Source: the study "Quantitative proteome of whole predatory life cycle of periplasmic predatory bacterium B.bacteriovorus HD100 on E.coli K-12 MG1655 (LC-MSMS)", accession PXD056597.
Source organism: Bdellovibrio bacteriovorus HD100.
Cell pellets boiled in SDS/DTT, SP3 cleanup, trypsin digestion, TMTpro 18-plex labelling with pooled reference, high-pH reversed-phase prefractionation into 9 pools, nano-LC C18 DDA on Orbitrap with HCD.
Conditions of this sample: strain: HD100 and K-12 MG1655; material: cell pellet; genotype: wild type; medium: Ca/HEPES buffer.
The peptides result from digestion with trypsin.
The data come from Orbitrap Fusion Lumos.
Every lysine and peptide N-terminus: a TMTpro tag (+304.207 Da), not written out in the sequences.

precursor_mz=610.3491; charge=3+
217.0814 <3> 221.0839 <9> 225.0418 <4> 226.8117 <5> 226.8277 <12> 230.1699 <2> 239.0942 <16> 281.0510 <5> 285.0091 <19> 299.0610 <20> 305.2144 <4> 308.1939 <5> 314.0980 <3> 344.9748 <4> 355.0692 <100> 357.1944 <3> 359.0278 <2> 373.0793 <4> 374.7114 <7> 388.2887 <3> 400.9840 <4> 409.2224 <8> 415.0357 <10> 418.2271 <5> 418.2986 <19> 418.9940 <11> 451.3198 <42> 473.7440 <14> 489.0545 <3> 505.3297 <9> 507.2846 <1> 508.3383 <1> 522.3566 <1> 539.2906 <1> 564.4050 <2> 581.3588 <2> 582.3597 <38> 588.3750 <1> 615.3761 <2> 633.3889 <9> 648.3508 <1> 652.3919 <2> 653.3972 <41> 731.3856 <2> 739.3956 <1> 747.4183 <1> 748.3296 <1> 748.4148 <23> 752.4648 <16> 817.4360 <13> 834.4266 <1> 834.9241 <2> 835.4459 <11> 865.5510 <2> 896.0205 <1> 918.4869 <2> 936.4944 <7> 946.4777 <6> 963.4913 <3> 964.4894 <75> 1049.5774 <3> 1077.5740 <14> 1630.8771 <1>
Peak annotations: {"451.32": "y1 +K", "582.36": "y2 +M", "653.40": "y3 +A", "752.46": "y4 +V", "865.55": "y5 +I", "418.30": "b1 +L", "505.33": "b2 +S", "633.39": "b3 +Q", "748.41": "b4 +D", "835.45": "b5 +S", "964.49": "b6 +E", "1077.57": "b7 +I", "615.38": "b3-H2O", "731.39": "b4-NH3", "817.44": "b5-H2O", "946.48": "b6-H2O", "936.49": "a6", "1049.58": "a7", "217.08": "internal-SE", "305.21": "cleaved tag"}
Possible peptides:
1. LSQDSEIVAMK (confidence 0.99)
Mods: only the fixed ones | Formula: C67[13C]14H139N15[15N]4O25S | Calculated monoisotopic mass: 1828.0261 Da | Intensity explained: 53% | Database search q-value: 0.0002 | Neutral mass: 1828.025 Da